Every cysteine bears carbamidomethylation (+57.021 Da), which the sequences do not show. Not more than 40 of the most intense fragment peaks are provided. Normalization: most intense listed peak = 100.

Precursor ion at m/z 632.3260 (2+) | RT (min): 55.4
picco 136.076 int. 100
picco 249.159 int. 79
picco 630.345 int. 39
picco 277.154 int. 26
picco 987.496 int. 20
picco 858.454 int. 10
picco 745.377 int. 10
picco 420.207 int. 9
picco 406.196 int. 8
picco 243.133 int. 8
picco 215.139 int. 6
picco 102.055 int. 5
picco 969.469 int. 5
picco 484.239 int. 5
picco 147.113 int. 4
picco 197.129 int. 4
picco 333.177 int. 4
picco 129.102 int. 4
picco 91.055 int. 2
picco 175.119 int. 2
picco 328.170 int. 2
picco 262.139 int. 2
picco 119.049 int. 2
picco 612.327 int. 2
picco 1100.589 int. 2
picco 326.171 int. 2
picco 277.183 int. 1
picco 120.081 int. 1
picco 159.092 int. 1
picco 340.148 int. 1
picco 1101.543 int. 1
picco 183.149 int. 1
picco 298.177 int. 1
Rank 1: YLEIDPLSADK, 99%
Modified residues: none
Formula: C57H90N12O20
Calculated monoisotopic mass: 1262.6394 Da
Cleavages seen: 9 of 10
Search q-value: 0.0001
Source protein: Elongation factor P--(R)-beta-lysine ligase (epmA, P0A8N9)
Protein's organism: Escherichia coli
Order taken from the database: P6-L7
Explained peaks:
136.076	Y immonium
249.159	a2
630.345	y6
277.154	b2
987.496	y9
858.454	y8
745.377	y7
420.207	y4
406.196	b3
243.133	int LE
215.139	int LE-CO
102.055	E immonium
484.239	int PLSAD
147.113	y1
333.177	y3
129.102	y1-H2O
262.139	y2
1100.589	y10
326.171	int IDP
298.177	int PLS

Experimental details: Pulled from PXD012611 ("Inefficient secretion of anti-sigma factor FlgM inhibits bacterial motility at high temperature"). Organism(s): Escherichia coli. Recorded for this sample: run type: fraction series; material: cells; pool: peptides of all growth temperatures (37°C and 42°C); extract: high pH reversed-phase peptide fraction. The protease used was trypsin. Acquisition was done on Q Exactive.